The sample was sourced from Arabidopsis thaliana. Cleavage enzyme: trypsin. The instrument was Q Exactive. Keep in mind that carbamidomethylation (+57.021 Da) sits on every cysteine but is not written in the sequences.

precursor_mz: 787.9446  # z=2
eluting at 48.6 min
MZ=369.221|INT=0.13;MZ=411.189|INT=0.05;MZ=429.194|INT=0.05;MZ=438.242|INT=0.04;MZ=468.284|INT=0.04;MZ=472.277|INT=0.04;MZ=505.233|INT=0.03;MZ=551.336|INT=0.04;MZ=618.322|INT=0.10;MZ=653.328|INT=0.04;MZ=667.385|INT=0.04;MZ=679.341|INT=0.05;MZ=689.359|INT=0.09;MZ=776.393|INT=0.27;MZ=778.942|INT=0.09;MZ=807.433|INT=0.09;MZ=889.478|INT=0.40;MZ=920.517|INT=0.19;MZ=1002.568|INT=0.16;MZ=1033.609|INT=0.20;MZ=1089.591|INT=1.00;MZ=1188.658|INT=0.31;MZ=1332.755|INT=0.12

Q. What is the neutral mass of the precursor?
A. With 1.00728 as the proton mass, (m/z − 1.00728) × 2 = 1573.875 Da.

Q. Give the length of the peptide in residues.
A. 16 residues.

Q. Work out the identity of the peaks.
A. y5 (505.233); y6 +L (618.322); y7 +A (689.359); y8 +S (776.393); y9 +I (889.478); y10 +I (1002.568); y11 +S (1089.591); y12 +V (1188.658); b5-H2O (468.284); p-H2O++ (778.942)

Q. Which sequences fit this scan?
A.
1) TATLVSIISALADSGR	firm, 99%

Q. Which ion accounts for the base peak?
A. That's y11 at m/z 1089.591, in other words the last 11 residues (SIISALADSGR), charge 1+.

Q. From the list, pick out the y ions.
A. y5, y6, y7, y8, y9, y10, y11 and y12.

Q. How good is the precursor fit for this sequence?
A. The calculated m/z is 787.9410, so the error is +4.5 ppm.

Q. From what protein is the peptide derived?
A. Pentatricopeptide repeat-containing protein At5g42310, chloroplastic (CRP1, Q8L844), residues 304 to 319 (shared; other genes: 3).